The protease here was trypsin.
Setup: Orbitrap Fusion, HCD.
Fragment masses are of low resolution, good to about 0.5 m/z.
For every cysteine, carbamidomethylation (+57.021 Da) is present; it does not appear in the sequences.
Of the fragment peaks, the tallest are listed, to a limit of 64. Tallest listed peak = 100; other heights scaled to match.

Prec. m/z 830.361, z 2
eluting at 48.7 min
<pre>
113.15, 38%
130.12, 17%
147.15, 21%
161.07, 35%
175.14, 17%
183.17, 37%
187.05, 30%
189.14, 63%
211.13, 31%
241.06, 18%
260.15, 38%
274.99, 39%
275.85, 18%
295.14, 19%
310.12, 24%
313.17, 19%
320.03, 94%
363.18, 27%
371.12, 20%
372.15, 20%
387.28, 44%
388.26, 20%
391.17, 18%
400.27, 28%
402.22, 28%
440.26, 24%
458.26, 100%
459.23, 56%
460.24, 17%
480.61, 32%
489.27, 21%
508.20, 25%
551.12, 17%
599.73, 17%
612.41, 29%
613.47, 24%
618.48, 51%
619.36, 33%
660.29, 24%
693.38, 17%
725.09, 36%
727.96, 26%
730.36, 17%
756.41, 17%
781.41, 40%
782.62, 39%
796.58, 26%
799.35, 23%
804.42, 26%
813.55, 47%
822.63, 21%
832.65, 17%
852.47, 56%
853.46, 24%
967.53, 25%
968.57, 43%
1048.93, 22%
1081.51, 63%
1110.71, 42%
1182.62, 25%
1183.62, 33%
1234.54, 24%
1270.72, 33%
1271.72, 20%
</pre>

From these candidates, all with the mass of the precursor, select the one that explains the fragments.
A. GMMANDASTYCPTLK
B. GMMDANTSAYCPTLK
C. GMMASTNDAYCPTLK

Choice C (GMMASTNDAYCPTLK).

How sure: secure, 99%
Identified fragments:
130.12 y(1)-NH3
147.15 y(1)
161.07 a(2)
189.14 b(2)
260.15 y(2)
320.03 b(3)
363.18 a(4)
391.17 b(4)
440.26 y(4)-H2O
458.26 y(4)
551.12 a(6)
618.48 y(5)
693.38 b(7)
781.41 y(6)
852.47 y(7)
853.46 y(7) isotope
967.53 y(8)
1081.51 y(9)
1182.62 y(10)